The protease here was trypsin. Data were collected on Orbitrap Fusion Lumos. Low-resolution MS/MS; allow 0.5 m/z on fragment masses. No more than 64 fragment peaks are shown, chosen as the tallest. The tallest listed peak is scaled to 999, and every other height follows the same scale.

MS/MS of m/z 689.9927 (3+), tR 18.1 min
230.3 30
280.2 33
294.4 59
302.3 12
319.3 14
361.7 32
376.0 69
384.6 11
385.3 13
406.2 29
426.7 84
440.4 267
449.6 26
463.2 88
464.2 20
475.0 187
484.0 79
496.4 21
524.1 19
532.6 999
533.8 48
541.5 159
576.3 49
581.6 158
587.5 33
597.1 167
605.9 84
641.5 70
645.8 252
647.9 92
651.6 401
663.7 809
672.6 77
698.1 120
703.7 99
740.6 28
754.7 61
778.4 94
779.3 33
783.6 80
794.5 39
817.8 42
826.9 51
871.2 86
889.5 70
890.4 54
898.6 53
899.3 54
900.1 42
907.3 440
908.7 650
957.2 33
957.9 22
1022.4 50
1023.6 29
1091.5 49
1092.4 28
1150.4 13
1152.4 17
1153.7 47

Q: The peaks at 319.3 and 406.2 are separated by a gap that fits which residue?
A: Observed difference: 86.9. Matching residue: serine (S). Residue mass: 87.0.

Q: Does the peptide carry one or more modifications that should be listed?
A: Yes, list a TMT 6/10/11-plex tag on the N-terminus, a TMT 6/10/11-plex tag on K1 and phosphorylation on S4.

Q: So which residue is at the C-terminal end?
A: Arginine (R).

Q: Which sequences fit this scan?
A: (tmt)-K(tmt)YES(ph)DEDSLGSSGR - confident

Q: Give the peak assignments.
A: 319.3: y_3; 406.2: y_4; 463.2: y_5; 576.3: y_6; 778.4: y_8; 907.3: y_9; 1022.4: y_10; 587.5: b_1; 294.4: b_1++; 376.0: b_2++; 440.4: b_3++; 581.6: b_5++; 645.8: b_6++; 703.7: b_7++; 1091.5: y_11-H3PO4; 475.0: b_4-H3PO4++; 532.6: b_5-H3PO4++; 597.1: b_6-H3PO4++; 698.1: b_8-H3PO4++; 754.7: b_9-H3PO4++; 898.6: b_13-H3PO4++; 464.2: y_5 M+1; 779.3: y_8 M+1; 1023.6: y_10 M+1; 1092.4: y_11-H3PO4 M+1

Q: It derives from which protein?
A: Eukaryotic elongation factor 2 kinase (EEF2K, O00418), residues 467 to 480.

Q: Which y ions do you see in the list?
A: y3, y4, y5, y6, y8, y9 and y10.